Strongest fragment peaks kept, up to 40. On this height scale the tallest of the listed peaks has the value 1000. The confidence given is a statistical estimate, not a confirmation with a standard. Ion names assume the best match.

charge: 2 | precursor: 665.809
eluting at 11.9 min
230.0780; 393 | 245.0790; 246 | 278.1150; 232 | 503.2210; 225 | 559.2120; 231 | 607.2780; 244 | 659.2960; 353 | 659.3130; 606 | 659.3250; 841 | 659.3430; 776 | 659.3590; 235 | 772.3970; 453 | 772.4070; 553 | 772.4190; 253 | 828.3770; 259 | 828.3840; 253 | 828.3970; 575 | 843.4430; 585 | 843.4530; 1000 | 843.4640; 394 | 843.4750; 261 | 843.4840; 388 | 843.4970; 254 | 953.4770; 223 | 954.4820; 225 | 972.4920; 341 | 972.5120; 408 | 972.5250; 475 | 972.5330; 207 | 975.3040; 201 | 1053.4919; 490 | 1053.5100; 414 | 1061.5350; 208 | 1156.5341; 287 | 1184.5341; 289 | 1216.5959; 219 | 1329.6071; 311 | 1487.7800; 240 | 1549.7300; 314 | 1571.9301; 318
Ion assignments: 278.1150: y2 +MQ, 503.2210: y4 +PQ, 659.3250: y5 +R, 772.4190: y6 +I, 843.4530: y7 +A, 972.4920: y8 +E, 1216.5959: y10 +DE, 230.0780: b3 +GGD, 559.2120: b6 +EEA, 828.3840: b8 +IR, 1053.4919: b10 +PQ, 1184.5341: b11 +M, 954.4820: y8-H2O, 1156.5341: a11
Putative peptide: GGDEEAIRPQMQ (confident, 99%)
Modifications: none; Elemental formula: C53H87N17O21S; Matched intensity: 36%; Bond coverage: 9 of 11; Protein: Endothelin-converting enzyme 1 (ECE1, P42892); Protein positions: 294-305; Species: Homo sapiens; Order not shown by the fragments: P9-Q10

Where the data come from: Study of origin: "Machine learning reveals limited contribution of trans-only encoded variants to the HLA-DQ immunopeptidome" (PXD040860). This one is from Homo sapiens. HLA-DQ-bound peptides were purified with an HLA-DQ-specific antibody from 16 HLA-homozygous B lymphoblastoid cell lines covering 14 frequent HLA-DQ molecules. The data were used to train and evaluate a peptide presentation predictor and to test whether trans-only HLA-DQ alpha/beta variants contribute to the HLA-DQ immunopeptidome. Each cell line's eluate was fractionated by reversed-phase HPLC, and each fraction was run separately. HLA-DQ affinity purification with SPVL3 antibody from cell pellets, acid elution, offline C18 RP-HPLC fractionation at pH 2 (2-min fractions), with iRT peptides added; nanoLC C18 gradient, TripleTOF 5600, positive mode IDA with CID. Protease digestion: not performed. The mass spectrometer used for acquisition was TripleTOF 5600.